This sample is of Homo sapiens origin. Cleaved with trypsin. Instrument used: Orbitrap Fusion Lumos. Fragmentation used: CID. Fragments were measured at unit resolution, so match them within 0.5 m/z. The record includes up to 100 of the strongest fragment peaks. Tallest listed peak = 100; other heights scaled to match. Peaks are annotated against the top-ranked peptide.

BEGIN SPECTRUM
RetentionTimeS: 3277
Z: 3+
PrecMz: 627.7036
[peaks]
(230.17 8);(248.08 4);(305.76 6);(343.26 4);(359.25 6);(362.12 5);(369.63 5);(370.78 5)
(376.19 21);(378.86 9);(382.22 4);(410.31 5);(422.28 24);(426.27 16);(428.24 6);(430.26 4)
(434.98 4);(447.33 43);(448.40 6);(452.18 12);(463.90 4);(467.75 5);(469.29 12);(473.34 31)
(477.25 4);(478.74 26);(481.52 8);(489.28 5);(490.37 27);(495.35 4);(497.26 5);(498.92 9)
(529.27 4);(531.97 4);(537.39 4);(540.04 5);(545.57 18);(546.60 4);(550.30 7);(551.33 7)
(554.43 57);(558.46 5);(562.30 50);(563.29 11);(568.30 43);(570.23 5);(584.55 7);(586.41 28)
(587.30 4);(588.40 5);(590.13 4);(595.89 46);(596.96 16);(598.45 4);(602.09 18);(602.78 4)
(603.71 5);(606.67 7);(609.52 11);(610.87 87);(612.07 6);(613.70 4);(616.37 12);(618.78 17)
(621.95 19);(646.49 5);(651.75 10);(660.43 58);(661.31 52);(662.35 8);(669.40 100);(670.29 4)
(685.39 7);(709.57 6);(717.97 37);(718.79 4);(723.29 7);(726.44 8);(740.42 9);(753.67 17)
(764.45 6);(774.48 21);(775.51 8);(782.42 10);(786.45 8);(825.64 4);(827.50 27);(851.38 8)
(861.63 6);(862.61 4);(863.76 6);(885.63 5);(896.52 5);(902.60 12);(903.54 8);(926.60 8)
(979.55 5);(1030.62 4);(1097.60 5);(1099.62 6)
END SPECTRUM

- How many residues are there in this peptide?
  Residues: 12.

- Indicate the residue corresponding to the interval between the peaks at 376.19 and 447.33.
  The observed gap, 71.14, agrees with the residue mass of alanine (A), 71.04.

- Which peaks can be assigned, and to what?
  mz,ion
376.19,y1 +K[TMT6plex]
447.33,y2 +A
562.30,y3 +D
774.48,y5 +LV
902.60,y6 +Q
452.18,y6^2+
1030.62,y7 +Q
495.35,b2 +HK[TMT6plex]
851.38,b5 +DLQ
426.27,b5^2+
979.55,b6 +Q
490.37,b6^2+
554.43,b7^2+ +Q
610.87,b8^2+ +L
660.43,b9^2+ +V
717.97,b10^2+ +D
753.67,b11^2+ +A
359.25,y1-17
430.26,y2-17
477.25,b2-18
621.95,parent-18^3+
448.40,y2 M+1
563.29,y3 M+1
775.51,y5 M+1
903.54,y6 M+1

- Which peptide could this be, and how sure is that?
  * HK[TMT6plex]DLQQQLVDAK[TMT6plex] | 99%